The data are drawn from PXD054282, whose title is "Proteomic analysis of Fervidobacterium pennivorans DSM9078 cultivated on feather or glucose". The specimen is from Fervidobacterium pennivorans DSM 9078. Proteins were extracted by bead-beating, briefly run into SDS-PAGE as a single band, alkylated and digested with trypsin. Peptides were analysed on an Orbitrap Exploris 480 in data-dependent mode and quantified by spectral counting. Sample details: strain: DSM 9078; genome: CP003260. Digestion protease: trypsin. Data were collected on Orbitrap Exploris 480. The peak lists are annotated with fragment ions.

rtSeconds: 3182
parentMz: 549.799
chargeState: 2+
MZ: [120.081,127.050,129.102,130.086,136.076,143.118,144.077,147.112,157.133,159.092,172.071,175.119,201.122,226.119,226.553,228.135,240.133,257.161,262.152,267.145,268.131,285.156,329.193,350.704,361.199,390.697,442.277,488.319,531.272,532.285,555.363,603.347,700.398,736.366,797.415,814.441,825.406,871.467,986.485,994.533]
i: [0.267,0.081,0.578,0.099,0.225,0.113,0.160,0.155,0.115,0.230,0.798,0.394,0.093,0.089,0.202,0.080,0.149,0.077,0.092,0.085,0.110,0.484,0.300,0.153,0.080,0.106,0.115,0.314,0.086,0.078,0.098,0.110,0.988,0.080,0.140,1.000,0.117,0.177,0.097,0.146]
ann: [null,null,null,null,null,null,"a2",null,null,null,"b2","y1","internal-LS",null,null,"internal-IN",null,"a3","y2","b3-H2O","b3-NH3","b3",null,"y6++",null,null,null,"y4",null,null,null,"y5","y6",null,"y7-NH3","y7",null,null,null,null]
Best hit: NGINPDLLSR (0.99)
Elemental formula: C46H79N15O16
Monoisotopic mass: 1097.5829 Da
Share of listed intensity explained: 57%
Protein: Lysophospholipase (Ferpe_0057, H9U9M6)
Position in protein: 138-147
Observed mass: 1097.583 Da